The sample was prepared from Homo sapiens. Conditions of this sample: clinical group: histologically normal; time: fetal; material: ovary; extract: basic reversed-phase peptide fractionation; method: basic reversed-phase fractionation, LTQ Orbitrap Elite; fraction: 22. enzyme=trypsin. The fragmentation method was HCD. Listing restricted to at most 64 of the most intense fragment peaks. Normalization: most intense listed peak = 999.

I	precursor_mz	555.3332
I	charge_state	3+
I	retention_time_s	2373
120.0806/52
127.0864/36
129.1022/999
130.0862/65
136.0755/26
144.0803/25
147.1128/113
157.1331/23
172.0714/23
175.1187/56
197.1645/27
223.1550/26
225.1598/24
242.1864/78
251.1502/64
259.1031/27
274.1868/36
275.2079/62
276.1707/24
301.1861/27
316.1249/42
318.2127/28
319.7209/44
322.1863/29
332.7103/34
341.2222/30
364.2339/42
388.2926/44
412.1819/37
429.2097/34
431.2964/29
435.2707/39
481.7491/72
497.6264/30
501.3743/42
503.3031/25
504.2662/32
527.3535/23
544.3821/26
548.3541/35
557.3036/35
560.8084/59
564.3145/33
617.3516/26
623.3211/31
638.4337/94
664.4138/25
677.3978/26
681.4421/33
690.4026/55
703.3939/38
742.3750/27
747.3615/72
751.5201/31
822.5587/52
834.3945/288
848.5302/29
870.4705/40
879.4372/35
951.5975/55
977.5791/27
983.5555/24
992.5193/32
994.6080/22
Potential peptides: {"(+43.01)-LKGSGNLEAIHIIKK": "90%", "LKGSGNLEAIHIIK(+43.01)K": "10%"}
The doubt is over which residue is modified.
Molecular formula: C74H130N22O21 | Precursor error: -0.2 ppm | Explained intensity: 55% | Protein match: T-complex protein 1 subunit beta (CCT2, P78371) | Protein positions: 190-204 | Protein's organism: Homo sapiens | Order taken from the database: G3-L7
Fragment annotation, assuming the first: y1 = 147.1128, y2 = 275.2079, y3 = 388.2926, y4 = 501.3743, y5 = 638.4337, y5^2+ = 319.7209, y6 = 751.5201, y7 = 822.5587, y8 = 951.5975, y13^2+ = 690.4026, y14^3+ = 503.3031, y1-NH3 = 130.0862, a1 = 129.1022, GN internal = 172.0714, IH-CO internal = 223.1550, IK internal = 242.1864, IH internal = 251.1502, SGN internal = 259.1031, GSGN internal = 316.1249, AIH internal = 322.1863, IHI internal = 364.2339, AIHI internal = 435.2707